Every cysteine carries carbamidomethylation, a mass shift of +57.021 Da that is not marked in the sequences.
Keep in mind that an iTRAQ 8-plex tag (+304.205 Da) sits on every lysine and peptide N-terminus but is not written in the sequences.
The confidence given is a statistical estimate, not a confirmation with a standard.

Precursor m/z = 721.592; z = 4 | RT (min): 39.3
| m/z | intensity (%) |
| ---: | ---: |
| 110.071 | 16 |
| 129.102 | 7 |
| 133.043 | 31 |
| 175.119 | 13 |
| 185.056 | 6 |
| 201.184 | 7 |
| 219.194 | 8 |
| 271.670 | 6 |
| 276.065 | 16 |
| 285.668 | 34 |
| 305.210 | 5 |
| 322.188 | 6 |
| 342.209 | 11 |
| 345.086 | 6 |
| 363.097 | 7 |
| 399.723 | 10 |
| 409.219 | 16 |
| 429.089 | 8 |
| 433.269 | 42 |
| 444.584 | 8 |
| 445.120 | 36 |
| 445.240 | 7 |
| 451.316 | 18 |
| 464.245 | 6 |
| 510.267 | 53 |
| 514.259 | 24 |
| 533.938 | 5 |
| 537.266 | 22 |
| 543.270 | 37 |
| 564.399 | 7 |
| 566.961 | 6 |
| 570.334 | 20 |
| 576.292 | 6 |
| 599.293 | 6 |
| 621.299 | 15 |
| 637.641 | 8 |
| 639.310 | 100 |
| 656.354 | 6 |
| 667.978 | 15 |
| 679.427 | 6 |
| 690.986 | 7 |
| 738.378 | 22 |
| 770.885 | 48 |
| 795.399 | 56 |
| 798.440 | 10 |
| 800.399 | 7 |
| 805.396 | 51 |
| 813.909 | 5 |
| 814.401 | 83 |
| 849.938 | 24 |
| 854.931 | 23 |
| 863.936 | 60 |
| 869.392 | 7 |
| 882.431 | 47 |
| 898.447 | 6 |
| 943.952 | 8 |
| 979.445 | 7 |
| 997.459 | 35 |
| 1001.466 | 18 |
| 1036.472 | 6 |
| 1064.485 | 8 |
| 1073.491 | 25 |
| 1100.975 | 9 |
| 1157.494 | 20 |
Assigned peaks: 110.071 imm H, 133.043 imm C(cam), 175.119 y1, 276.065 int. CD, 285.668 b2^2+, 305.210 cleaved tag, 322.188 y2, 342.209 b3^2+, 345.086 int. CDS-H2O, 363.097 int. CDS, 399.723 b4^2+, 409.219 y3, 433.269 b1, 464.245 b5^2+, 510.267 y4, 514.259 b10^3+, 543.270 b11^3+, 570.334 b2, 576.292 b12^3+, 621.299 y5-H2O, 639.310 y5, 656.354 b8^2+, 667.978 b14^3+, 738.378 y6, 770.885 b10^2+, 795.399 y7, 798.440 b4, 805.396 b11-H2O^2+, 814.401 b11^2+, 854.931 b12-H2O^2+, 863.936 b12^2+, 882.431 y8, 943.952 b13^2+, 979.445 y9-H2O, 997.459 y9, 1001.466 b14^2+, 1036.472 b15-NH3^2+, 1064.485 b16-H2O^2+, 1073.491 b16^2+, 1100.975 y19^2+, 1157.494 y10
Candidate sequences:
#1 QHIDELRDNDSVCDSGVETSFR (confidence 0.99)
Mods: only the fixed ones | Formula: C111[13C]7H187N36[15N]O45S | Theoretical neutral mass: 2882.3408 Da | Matched intensity: 82% | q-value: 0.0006 | From protein: Nuclear factor NF-kappa-B p105 subunit (Nfkb1, Q63369) | Protein positions: 918-939 | Stretches of unproven order: L6-D8, N9-D10

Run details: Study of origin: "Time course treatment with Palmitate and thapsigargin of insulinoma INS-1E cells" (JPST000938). Sample source (organism): Rattus rattus. Sample conditions: material: INS-1E insulinoma cells; strain: INS-1E. Enzyme used for proteolysis: trypsin. Acquired on LTQ Orbitrap Velos with HCD.